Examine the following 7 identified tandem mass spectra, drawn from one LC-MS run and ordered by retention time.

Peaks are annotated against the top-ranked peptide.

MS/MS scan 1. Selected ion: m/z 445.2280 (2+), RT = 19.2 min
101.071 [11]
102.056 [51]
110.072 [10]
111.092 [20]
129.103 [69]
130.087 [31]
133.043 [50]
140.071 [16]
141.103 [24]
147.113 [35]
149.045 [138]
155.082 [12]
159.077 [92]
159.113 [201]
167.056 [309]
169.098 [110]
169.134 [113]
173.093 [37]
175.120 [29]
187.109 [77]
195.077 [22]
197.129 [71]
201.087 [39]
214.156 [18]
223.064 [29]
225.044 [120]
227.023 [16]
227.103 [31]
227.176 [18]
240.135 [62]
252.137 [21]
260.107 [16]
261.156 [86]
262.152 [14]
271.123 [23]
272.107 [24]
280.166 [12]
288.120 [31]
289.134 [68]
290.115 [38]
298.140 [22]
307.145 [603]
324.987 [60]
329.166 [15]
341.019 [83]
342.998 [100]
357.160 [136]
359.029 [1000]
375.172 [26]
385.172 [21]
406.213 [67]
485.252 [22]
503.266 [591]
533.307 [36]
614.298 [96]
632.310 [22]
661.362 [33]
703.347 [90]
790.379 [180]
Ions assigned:
147.113: y1
406.213: y3
503.266: y4
252.137: y4^2
632.310: y5
129.103: y1-18
130.087: y1-17
485.252: y4-18
614.298: y5-18
240.135: b2-18
298.140: b5-17^2
101.071: imm Q
102.056: imm E
Shortlist:
- KEEPQMK (95%)
Chemical formula: C37H64N10O13S; Calculated monoisotopic mass: 888.4375 Da; Explained intensity: 20%; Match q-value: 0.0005; Order not shown by the fragments: K1-E2, Q5-M6

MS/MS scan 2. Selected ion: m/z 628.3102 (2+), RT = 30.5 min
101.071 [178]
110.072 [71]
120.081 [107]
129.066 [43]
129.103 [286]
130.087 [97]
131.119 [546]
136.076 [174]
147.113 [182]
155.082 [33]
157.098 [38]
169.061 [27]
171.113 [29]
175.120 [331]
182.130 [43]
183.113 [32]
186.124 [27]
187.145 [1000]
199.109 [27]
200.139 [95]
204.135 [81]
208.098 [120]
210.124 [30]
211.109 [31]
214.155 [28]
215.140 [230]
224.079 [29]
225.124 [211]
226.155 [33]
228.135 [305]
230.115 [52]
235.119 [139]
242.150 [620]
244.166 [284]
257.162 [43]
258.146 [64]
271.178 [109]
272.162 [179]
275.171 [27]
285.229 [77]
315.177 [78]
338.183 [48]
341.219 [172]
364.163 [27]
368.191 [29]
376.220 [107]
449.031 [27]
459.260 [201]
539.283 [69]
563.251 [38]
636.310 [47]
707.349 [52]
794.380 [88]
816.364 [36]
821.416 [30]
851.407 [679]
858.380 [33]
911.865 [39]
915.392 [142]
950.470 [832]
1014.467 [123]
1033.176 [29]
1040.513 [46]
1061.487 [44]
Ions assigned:
175.120: y1
338.183: y2
858.380: y7
915.392: y8
1014.467: y9
242.150: b2
341.219: b3
636.310: y5-64
707.349: y6-64
794.380: y7-64
851.407: y8-64
950.470: y9-64
563.251: y10-17^2
225.124: b2-17
539.283: b6-17
214.155: a2
101.071: imm Q
136.076: imm Y
Shortlist:
- LQVGSATNM[+15.9949]YR (98%)
Chemical formula: C52H86N16O18S; Calculated monoisotopic mass: 1254.6027 Da; Explained intensity: 43%; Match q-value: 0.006; Order not shown by the fragments: L1-Q2, S5-M9

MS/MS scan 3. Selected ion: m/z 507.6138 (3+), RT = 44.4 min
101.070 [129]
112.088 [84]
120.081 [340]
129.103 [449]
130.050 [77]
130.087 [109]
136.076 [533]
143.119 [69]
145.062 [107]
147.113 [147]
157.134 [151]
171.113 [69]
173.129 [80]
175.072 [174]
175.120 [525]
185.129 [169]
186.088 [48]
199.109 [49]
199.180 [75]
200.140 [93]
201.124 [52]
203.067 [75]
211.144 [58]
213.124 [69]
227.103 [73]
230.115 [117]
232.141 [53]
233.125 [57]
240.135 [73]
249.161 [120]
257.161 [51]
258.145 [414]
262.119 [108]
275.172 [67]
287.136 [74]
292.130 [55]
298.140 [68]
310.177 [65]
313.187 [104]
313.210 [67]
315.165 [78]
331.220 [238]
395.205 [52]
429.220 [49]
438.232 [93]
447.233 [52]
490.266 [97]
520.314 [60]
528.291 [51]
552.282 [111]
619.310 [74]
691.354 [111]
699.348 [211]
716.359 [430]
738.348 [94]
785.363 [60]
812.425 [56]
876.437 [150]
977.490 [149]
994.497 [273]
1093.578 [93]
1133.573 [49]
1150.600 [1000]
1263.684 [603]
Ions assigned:
175.120: y1
331.220: y2
447.233: y7^2
994.497: y8
1093.578: y9
1150.600: y10
1263.684: y11
145.062: b2
258.145: b3
313.210: y2-18
429.220: y3-17
528.291: y4-17
691.354: y5-17
876.437: y7-17
438.232: y7-18^2
977.490: y8-17
1133.573: y10-17
240.135: b3-18
143.119: int. GL-28
171.113: int. GL
173.129: int. VT-28
186.088: int. GQ
201.124: int. VT
287.136: int. TGQ
292.130: int. QY
315.165: int. GVTG
101.070: imm Q
112.088: imm R-17
136.076: imm Y
Shortlist:
- SGLLGVTGQYVDRR (99%)
Chemical formula: C65H109N21O21; Calculated monoisotopic mass: 1519.8107 Da; Explained intensity: 56%; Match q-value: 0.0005; Order not shown by the fragments: S1-G2, G8-D12

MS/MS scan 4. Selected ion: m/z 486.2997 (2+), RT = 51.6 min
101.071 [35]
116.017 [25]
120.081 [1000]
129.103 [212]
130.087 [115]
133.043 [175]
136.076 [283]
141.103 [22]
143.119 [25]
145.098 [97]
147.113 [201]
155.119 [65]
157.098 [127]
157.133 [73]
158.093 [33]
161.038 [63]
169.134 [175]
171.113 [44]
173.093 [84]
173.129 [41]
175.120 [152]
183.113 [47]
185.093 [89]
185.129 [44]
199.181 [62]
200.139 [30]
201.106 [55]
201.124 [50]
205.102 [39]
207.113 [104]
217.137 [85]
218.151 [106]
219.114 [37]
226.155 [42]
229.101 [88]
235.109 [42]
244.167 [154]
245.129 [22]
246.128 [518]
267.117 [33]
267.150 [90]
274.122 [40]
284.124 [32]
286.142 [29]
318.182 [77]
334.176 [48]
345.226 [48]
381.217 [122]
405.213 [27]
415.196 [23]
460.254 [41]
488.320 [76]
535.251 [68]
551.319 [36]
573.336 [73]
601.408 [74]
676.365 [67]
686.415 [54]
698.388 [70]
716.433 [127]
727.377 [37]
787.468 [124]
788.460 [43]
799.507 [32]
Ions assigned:
175.120: y1
345.226: y3
460.254: y4
573.336: y5
799.507: y7
173.093: b2
158.093: y1-17
145.098: a2
Shortlist:
- TALLLDAVR (90%)
Chemical formula: C43H78N12O13; Calculated monoisotopic mass: 970.5811 Da; Explained intensity: 9%; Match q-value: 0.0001; Order not shown by the fragments: T1-A2, A7-V8

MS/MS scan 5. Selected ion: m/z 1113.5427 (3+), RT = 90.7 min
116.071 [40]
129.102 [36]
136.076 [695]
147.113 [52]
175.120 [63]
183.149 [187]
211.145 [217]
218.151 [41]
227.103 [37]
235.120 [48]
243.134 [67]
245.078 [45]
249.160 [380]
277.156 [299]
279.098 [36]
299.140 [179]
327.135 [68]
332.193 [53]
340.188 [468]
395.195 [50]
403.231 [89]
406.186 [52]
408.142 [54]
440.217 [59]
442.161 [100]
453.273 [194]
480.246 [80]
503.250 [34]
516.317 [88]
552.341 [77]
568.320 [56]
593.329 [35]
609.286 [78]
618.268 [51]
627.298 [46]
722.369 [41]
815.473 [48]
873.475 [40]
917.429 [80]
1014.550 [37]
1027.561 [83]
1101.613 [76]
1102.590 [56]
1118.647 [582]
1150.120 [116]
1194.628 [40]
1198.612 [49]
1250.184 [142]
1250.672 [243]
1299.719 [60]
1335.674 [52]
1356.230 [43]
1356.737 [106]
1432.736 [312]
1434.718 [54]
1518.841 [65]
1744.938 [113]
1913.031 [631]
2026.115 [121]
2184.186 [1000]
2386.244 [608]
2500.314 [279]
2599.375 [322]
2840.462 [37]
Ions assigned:
147.113: y1
218.151: y2
332.193: y3
403.231: y4
516.317: y5
815.473: y7
1027.561: y9
1198.612: y11
1335.674: y12
1432.736: y13
277.156: b2
440.217: b3
129.102: y1-18
249.160: a2
340.188: int. EPL
406.186: int. PHGN
408.142: int. YDE
442.161: int. YYD
503.250: int. PLEY
618.268: int. PHGNPD
136.076: imm Y
Shortlist:
- LYYYDEPLEYTTGNAIPHGNPDWILANAK (90%)
Chemical formula: C155H220N36O47; Calculated monoisotopic mass: 3337.5932 Da; Explained intensity: 32%; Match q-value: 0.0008; Order not shown by the fragments: L1-Y2, Y4-I16, G19-N20, P21-D22, W23-I24

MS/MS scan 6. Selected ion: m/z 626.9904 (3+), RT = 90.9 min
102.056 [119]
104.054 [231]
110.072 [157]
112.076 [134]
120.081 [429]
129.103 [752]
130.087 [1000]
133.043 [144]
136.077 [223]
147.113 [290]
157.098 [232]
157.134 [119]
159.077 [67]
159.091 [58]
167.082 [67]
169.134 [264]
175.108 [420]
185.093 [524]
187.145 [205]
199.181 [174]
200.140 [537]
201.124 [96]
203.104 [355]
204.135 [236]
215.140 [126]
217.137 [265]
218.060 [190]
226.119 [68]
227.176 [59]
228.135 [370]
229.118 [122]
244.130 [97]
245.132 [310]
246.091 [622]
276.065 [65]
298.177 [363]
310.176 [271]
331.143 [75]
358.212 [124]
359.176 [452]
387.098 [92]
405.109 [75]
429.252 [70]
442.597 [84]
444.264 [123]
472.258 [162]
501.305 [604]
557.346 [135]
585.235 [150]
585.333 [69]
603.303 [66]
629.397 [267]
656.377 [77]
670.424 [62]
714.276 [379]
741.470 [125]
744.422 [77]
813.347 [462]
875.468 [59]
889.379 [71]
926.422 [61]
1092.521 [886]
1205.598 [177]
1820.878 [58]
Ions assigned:
147.113: y1
204.135: y2
501.305: y5
629.397: y6
744.422: y7
875.468: y8
1092.521: y10
1205.598: y11
603.303: y11^2
203.104: b2
129.103: y1-18
130.087: y1-17
185.093: b2-18
298.177: b3-18
175.108: a2
331.143: int. IGC[+57.0215]
359.176: int. LMN
472.258: int. LMNI
104.054: imm M
133.043: imm C(cam)
Shortlist:
- TTLMNIIGC[+57.0215]MDKPSLGK (99%)
Chemical formula: C79H139N21O25S3; Calculated monoisotopic mass: 1877.9413 Da; Explained intensity: 48%; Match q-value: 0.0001; Order not shown by the fragments: L3-I6, G8-C9, P13-L15

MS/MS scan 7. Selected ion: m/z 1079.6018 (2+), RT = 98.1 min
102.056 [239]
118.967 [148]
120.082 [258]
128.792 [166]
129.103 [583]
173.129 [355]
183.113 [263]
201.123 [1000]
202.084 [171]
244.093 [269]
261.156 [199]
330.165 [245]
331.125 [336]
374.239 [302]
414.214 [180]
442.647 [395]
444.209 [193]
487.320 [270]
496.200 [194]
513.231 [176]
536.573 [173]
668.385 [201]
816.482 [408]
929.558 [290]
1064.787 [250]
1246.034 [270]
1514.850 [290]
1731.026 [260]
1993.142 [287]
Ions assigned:
261.156: y2
374.239: y3
487.320: y4
816.482: y7
929.558: y8
201.123: b2
129.103: y1-18
183.113: b2-18
173.129: a2
202.084: int. SN
244.093: int. NE
330.165: int. IES
331.125: int. SNE
444.209: int. ISNE
102.056: imm E
Shortlist:
- ISISNELTEEIIESLILNK (90%)
Chemical formula: C95H164N22O34; Calculated monoisotopic mass: 2157.1780 Da; Explained intensity: 61%; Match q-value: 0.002; Order not shown by the fragments: I1-S2, I3-I11, E13-L15, N18-K19

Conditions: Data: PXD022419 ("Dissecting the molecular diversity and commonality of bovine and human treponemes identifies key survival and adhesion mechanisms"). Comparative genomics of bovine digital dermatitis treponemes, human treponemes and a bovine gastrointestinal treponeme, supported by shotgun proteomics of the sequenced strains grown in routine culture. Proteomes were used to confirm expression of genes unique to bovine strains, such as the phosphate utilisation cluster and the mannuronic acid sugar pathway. Experimental condition: organism: Treponema sp. T19; material: cell pellet. The digest was prepared with trypsin. Spectra were acquired on Q Exactive.